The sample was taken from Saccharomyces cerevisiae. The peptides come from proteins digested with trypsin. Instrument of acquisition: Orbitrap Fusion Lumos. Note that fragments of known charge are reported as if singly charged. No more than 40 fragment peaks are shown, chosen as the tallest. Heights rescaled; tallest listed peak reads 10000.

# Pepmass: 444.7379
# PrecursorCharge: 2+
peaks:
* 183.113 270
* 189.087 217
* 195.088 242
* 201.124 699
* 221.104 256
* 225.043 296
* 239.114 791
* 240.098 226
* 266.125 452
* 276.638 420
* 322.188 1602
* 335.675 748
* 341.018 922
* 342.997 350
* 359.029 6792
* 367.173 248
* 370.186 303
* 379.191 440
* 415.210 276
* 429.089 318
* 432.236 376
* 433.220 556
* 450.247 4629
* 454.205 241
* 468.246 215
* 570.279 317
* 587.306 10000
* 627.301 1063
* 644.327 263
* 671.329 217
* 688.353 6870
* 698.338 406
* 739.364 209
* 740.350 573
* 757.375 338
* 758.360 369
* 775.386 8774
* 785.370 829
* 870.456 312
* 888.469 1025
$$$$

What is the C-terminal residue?
Arginine, R.

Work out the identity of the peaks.
  322.19 y2 +FR
  450.25 y3 +Q
  587.31 y4 +H
  688.35 y5 +T
  775.39 y6 +S
  201.12 b2 +LS
  432.24 y3-H2O
  433.22 y3-NH3
  570.28 y4-NH3
  671.33 y5-NH3
  335.68 y5-H2O^2
  757.38 y6-H2O
  758.36 y6-NH3
  379.19 y6-H2O^2
  183.11 b2-H2O
  888.47 precursor
  189.09 internal ST
  221.10 internal TH-H2O
  239.11 internal TH
  266.13 internal HQ
  367.17 internal THQ
  454.21 internal STHQ

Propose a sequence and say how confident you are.
LSTHQFR (99%)

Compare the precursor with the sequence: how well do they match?
The calculated value is m/z 444.7380, and the resulting error is -0.1 ppm.

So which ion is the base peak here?
The peak at m/z 587.306 is the ion y4, which here means the last 4 residues (HQFR), charge 1+.

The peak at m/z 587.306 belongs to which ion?
You are looking at y4 at m/z 587.306, which corresponds to the last 4 residues (HQFR), charge 1+.